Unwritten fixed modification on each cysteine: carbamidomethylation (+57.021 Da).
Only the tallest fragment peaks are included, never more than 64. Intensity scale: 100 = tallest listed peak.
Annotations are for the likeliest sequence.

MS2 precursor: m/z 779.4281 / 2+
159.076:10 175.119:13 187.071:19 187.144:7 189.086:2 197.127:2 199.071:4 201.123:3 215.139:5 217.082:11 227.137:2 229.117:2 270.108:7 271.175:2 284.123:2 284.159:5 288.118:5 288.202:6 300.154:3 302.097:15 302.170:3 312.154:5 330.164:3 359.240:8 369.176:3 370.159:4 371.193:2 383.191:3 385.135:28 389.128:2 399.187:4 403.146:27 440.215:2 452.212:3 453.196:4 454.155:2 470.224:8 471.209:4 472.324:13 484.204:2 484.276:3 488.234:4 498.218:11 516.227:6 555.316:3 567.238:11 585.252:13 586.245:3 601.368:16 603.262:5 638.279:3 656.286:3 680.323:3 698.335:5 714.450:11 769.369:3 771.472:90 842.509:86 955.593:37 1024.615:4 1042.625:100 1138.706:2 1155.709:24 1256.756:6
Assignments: {"1042.625": "y10", "771.472": "y7", "842.509": "y8", "955.593": "y9", "385.135": "b4-H2O", "403.146": "b4", "1155.709": "y11", "187.071": "b2", "601.368": "y5", "302.097": "b3", "585.252": "b6-H2O", "472.324": "y4", "175.119": "y1", "714.450": "y6", "217.082": "DT internal", "498.218": "b5-H2O", "159.076": "a2", "359.240": "y3", "270.108": "ADT-H2O internal", "187.144": "TL-CO internal", "516.227": "b5", "1256.756": "y12", "288.202": "y2", "312.154": "DTL-H2O internal", "284.159": "TLS-H2O internal", "603.262": "b6", "288.118": "ADT internal", "698.335": "b7-H2O", "215.139": "TL internal", "199.071": "DT-H2O internal", "1024.615": "y10-H2O", "488.234": "a5", "201.123": "LS internal", "302.170": "TLS internal", "300.154": "GIE internal", "330.164": "DTL internal", "769.369": "b8-H2O", "197.127": "TL-H2O internal", "371.193": "AGIE internal", "189.086": "DT-CO internal", "271.175": "y2-NH3"}
Best match: DADTLSLAGIELAIR
ID confidence: high
Other contenders: none close
PTMs: none; Molecular formula: C67H116N18O24; Calculated mass: 1556.8410 Da; Error: +0.4 ppm; Matched intensity: 89%; Species: Bdellovibrio bacteriovorus; Stretches of unproven order: D1-A2

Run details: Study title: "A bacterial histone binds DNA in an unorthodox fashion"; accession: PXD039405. Experimental condition: organism: Bdellovibrio bacteriovorus; material: cells; extract: whole cell extract; method: Q Exactive, HCD, 120 min gradient. Enzyme used for proteolysis: trypsin. Fragmentation method: HCD.